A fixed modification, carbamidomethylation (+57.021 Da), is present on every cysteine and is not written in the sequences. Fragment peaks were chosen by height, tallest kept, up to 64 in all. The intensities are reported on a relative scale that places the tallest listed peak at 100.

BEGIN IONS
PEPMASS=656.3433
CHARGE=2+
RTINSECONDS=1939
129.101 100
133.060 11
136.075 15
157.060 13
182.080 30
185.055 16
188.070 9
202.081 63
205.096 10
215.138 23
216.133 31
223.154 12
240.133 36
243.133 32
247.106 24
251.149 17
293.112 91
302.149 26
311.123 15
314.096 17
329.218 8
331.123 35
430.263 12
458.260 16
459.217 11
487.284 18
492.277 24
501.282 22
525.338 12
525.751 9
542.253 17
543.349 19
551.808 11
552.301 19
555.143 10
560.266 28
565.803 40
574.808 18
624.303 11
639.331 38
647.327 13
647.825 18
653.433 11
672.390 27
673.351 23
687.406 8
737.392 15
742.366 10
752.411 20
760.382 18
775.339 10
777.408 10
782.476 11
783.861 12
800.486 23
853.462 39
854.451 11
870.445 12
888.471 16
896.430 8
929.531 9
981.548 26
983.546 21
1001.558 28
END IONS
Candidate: SNEKTISKLEY
P(correct): 99%
Mods: none; Calculated mass: 1310.6718 Da; Precursor error: +0.2 ppm; Cleavages seen: 9 of 10; Observed mass: 1310.672 Da
Peaks accounted for: 136.08 (immonium Y) | 182.08 (y1) | 185.06 (b2-NH3) | 202.08 (b2) | 215.14 (TI internal) | 216.13 (SK internal) | 243.13 (LE internal) | 293.11 (y2-H2O) | 311.12 (y2) | 314.10 (b3-NH3) | 329.22 (ISK internal) | 331.12 (b3) | 430.26 (KTIS internal) | 458.26 (SKLE internal) | 459.22 (b4) | 492.28 (b9-H2O++) | 501.28 (b9++) | 542.25 (b5-H2O) | 552.30 (y4) | 560.27 (b5) | 565.80 (b10++) | 639.33 (y5) | 647.83 (precursor-NH3++) | 673.35 (b6) | 742.37 (b7-H2O) | 752.41 (y6) | 760.38 (b7) | 853.46 (y7) | 888.47 (b8) | 981.55 (y8) | 983.55 (b9-H2O) | 1001.56 (b9)

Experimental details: Species: Homo sapiens. Protein digestion was performed with chymotrypsin. Instrument: Orbitrap Eclipse, HCD.